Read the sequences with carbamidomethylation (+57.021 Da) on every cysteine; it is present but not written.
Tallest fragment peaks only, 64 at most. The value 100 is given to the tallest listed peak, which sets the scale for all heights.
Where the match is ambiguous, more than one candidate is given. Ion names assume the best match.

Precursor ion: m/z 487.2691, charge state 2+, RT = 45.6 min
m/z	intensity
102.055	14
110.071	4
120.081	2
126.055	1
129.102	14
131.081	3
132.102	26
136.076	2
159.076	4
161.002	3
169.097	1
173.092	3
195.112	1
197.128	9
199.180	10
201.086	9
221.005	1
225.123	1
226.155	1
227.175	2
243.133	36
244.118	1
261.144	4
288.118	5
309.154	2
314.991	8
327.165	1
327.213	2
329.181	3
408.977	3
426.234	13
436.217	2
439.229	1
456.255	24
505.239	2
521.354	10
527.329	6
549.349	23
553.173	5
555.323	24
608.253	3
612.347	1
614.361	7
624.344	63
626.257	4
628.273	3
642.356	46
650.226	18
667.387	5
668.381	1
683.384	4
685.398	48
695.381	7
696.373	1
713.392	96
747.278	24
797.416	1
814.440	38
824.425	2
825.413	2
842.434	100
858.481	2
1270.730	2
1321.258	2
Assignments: [(132.10, "y1 +L"), (261.14, "y2 +E"), (327.21, "b3 +RAV"), (456.26, "b4 +E"), (555.32, "b5 +V"), (642.36, "b6 +S"), (713.39, "b7 +A"), (842.43, "b8 +E"), (243.13, "y2-H2O"), (439.23, "b4-NH3"), (624.34, "b6-H2O"), (695.38, "b7-H2O"), (824.43, "b8-H2O"), (825.41, "b8-NH3"), (527.33, "a5"), (614.36, "a6"), (685.40, "a7"), (814.44, "a8"), (131.08, "SA-CO internal"), (159.08, "SA internal"), (173.09, "AE-CO internal"), (201.09, "AE internal"), (288.12, "SAE internal"), (102.06, "imm(E)")]
Call: RAVEVSAEL (99%)
Mods: none; Chemical formula: C41H72N12O15; Mass error: -0.4 ppm; Intensity explained: 74%; Bond coverage: 6 of 8; Source protein: tRNA (guanosine(18)-2'-O)-methyltransferase TARBP1 (TARBP1, Q13395); Position in protein: 290-298; Residues the ladder does not order: R1-V3

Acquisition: Recorded for this sample: organism: Homo sapiens infected with Mycobacterium bovis BCG; strain: THP-1; material: macrophage-like cells (PMA-differentiated); treatment: infection with BCG-GFP; extract: HLA class I-bound peptides (W6/32 immunoprecipitation); fraction: pooled even HPLC fractions. The spectra come from peptides that were not subjected to protease digestion. Instrument = Orbitrap Fusion Lumos.